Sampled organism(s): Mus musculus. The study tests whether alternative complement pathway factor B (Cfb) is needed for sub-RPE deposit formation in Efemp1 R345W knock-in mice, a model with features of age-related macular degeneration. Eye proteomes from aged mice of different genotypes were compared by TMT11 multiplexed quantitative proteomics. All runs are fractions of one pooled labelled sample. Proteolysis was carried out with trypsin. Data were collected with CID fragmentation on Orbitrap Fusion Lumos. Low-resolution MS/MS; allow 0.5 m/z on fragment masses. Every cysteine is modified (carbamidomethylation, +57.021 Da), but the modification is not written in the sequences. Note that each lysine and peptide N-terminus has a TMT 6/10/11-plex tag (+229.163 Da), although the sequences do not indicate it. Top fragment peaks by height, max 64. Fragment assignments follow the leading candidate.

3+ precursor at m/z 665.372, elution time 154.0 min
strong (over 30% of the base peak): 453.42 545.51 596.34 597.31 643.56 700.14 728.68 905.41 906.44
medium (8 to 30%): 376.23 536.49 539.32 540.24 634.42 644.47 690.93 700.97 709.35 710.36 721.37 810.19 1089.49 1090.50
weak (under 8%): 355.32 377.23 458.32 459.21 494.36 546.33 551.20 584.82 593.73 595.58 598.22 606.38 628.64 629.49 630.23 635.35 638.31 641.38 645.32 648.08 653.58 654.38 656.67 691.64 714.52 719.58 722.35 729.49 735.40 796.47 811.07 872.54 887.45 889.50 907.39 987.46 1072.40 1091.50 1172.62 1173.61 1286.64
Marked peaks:
376.23	y1 +K
539.32	y2 +Y
596.34	y3 +G
709.35	y4 +L
355.32	y4++
606.38	b3 +VSW(kyn)
721.37	b4 +D
905.41	b6 +PS
1089.49	b8 +PS
593.73	b9++ +P
643.56	b10++ +V
700.14	b11++ +L
728.68	b12++ +G
810.19	b13++ +Y
634.42	b10-H2O++
690.93	b11-H2O++
453.42	y6++ or b6++
536.49	y8-H2O++ or b8-H2O++
545.51	y8++ or b8++
377.23	y1 13C
540.24	y2 13C
597.31	y3 13C
722.35	b4 13C
906.44	b6 13C
Sequence: VSW(kyn)DPSPSPVLGYK
Reliability: fairly confident, 85%
Calculated monoisotopic mass: 1993.0926 Da; Share of listed intensity explained: 77%; Bond coverage: 9 of 13; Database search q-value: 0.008; Protein match: Collagen alpha-1(XII) chain (Col12a1, Q60847)